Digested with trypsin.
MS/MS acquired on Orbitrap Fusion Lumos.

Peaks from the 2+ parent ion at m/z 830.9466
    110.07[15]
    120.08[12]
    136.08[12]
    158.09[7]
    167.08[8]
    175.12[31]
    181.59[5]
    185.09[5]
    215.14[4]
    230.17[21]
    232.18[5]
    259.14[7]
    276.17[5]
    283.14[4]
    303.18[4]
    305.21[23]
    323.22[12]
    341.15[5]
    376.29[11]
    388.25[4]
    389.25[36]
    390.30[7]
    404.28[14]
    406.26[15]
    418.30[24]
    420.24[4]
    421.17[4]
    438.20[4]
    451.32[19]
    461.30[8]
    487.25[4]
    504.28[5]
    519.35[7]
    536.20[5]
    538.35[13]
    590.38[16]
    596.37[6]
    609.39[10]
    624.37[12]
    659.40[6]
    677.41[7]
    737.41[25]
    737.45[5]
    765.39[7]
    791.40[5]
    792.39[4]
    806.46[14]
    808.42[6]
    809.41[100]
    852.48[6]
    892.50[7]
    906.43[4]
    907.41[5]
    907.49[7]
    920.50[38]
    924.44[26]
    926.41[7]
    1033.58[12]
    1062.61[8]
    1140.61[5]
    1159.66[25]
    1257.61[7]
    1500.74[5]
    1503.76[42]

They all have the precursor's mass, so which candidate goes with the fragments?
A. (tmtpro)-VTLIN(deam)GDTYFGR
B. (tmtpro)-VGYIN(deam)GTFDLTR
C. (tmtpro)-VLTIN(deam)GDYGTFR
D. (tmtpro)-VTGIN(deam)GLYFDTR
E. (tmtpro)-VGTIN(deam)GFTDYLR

The answer is B, (tmtpro)-VGYIN(deam)GTFDLTR.

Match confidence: 99%
Peak annotations: {"immonium F": 120.08, "immonium Y": 136.08, "y_1-NH3": 158.09, "y_1": 175.12, "int. LT": 215.14, "y_2-NH3": 259.14, "y_2": 276.17, "whole tag": 305.21, "a_1": 376.29, "y_3": 389.25, "b_1": 404.28, "int. N(deam)GTF": 421.17, "b_2": 461.30, "y_4-NH3": 487.25, "y_4": 504.28, "a_3": 596.37, "b_3": 624.37, "b_4": 737.45, "y_7-H2O": 791.40, "y_7-NH3": 792.39, "y_7": 809.41, "b_5": 852.48, "y_8-H2O": 906.43, "y_8-NH3": 907.41, "y_8": 924.44, "y_11": 1257.61}